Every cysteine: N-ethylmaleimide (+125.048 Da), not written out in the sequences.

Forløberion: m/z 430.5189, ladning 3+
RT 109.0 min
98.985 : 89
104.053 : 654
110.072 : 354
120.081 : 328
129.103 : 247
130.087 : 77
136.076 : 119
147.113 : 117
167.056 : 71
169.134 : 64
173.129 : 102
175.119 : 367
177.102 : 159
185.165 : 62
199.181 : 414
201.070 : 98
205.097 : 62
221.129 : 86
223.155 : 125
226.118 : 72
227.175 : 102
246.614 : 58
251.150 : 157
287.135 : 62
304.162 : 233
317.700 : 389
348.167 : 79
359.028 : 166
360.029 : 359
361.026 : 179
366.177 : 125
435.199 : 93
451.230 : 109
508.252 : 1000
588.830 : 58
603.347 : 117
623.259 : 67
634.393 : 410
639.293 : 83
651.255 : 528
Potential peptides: {"HIDCGMGFER": "99%"}
Modifications: only the fixed ones; Elemental formula: C54H80N16O17S2; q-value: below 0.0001; Residues whose order the peaks leave open: H1-I2, C4-G5
Fragment matches:
immonium M: 104.053
immonium H: 110.072
immonium F: 120.081
y1: 175.119
internal-GF-CO: 177.102
internal-GF: 205.097
a2: 223.155
y3^2: 226.118
b2: 251.150
y2-NH3: 287.135
y2: 304.162
b3-H2O: 348.167
b3: 366.177
y3: 451.230
y4: 508.252
a5: 623.259
y5: 639.293
b5: 651.255

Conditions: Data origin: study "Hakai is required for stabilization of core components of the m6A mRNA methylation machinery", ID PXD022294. The analysed material came from Drosophila melanogaster. The study asks how the E3 ubiquitin ligase Hakai contributes to the m6A mRNA methyltransferase complex in Drosophila S2R+ cells. Proteome analyses compared Hakai-depleted cells with lacZ dsRNA control cells using SILAC forward and reverse label swaps, and label-free proteomes were acquired for control knockdowns. Proteins were digested with trypsin. The measurements used Q Exactive Plus as the mass spectrometer and HCD for fragmentation.